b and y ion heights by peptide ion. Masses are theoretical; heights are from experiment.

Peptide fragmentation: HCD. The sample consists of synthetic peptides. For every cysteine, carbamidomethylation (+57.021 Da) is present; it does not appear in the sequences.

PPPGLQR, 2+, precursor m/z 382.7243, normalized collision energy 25
334.198: 100 (y6 2+)
570.336: 52 (y5)
667.389: 22 (y6)
285.672: 20 (y5 2+)
195.113: 7 (b2)
473.283: 5 (y4)
175.119: 2 (y1)
416.262: 1 (y3)
462.271: 1 (b5)
303.178: 1 (y2)
590.330: 1 (b6)
349.187: 1 (b4)

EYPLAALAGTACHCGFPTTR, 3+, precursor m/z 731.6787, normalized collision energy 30
845.893: 100 (y16 2+)
810.375: 85 (y15 2+)
718.314: 77 (y13 2+)
774.856: 61 (y14 2+)
950.961: 39 (y18 2+)
474.267: 38 (y4)
902.435: 37 (y17 2+)
682.795: 36 (y12 2+)
838.388: 25 (y7)
678.357: 19 (y6)
175.119: 19 (y1)
1135.477: 18 (y9)
975.447: 17 (y8)
654.285: 17 (y11 2+)
1364.583: 15 (y12)
1435.620: 14 (y13)
293.113: 13 (b2)
1206.514: 13 (y10)
645.324: 11 (b6)
488.227: 6 (y8 2+)
568.242: 6 (y9 2+)
603.761: 5 (y10 2+)

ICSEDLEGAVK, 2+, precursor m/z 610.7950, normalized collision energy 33
947.468: 100 (y9)
274.122: 41 (b2)
1107.499: 32 (y10)
374.240: 28 (y4)
554.253: 22 (y10 2+)
731.393: 21 (y7)
860.436: 21 (y8)
616.366: 18 (y6)
503.282: 16 (y5)
147.113: 12 (y1)
246.181: 9 (y2)
317.218: 5 (y3)
361.154: 3 (b3)
605.224: 3 (b5)
490.197: 1 (b4)
718.308: 1 (b6)
904.372: 1 (b8)
975.409: 1 (b9)

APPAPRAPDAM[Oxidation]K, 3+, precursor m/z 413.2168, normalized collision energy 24
535.277: 100 (y10 2+)
169.097: 11 (b2)
451.232: 5 (y8 2+)
583.803: 5 (y11 2+)
365.185: 4 (y3)
486.750: 3 (y9 2+)
901.456: 2 (y8)
147.113: 1 (y1)
294.148: 1 (y2)
266.150: 1 (b3)
337.187: 1 (b4)
972.493: 1 (y9)
437.233: 1 (b9 2+)
577.265: 1 (y5)
648.302: 1 (y6)